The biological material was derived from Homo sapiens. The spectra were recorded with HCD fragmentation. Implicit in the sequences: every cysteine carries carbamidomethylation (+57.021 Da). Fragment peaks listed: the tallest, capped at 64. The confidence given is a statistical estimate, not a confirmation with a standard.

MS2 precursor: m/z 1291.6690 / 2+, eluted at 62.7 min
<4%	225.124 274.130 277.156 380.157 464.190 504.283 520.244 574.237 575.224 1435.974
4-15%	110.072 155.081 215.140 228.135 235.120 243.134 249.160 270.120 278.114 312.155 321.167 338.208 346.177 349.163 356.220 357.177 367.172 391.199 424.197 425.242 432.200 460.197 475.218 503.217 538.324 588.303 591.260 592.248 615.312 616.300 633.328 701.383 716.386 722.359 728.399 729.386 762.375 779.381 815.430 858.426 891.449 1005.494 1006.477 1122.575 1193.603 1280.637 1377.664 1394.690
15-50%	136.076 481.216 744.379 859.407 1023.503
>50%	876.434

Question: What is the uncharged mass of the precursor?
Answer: The neutral mass is 2581.323 Da, from (m/z − 1.00728) × 2.

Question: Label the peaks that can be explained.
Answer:
* 270.120 = y2 +HN
* 367.172 = y3 +P
* 424.197 = y4 +G
* 481.216 = y5 +G
* 722.359 = y7 +LQ
* 779.381 = y8 +G
* 876.434 = y9 +P
* 1023.503 = y10 +F
* 1122.575 = y11 +V
* 1193.603 = y12 +A
* 1280.637 = y13 +S
* 1394.690 = y14 +N
* 243.134 = b2 +EI
* 356.220 = b3 +L
* 633.328 = b5 +YN
* 349.163 = y3-H2O
* 464.190 = y5-NH3
* 592.248 = y6-NH3
* 859.407 = y9-NH3
* 1006.477 = y10-NH3
* 1377.664 = y14-NH3
* 225.124 = b2-H2O
* 338.208 = b3-H2O
* 615.312 = b5-H2O
* 616.300 = b5-NH3
* 728.399 = b6-H2O
* 729.386 = b6-NH3
* 858.426 = b7-NH3
* 215.140 = a2
* 155.081 = internal-PG
* 228.135 = internal-NL
* 235.120 = internal-PH
* 249.160 = internal-LY-CO
* 277.156 = internal-LY
* 278.114 = internal-YN
* 357.177 = internal-NLE
* 391.199 = internal-LYN
* 504.283 = internal-ILYN
* 520.244 = internal-YNLE
* 110.072 = imm H
* 136.076 = imm Y

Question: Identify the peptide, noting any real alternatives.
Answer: EILYNLESLINSAVFPGLQGGPHN (secure, 99%)

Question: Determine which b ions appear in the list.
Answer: b2, b3 and b5.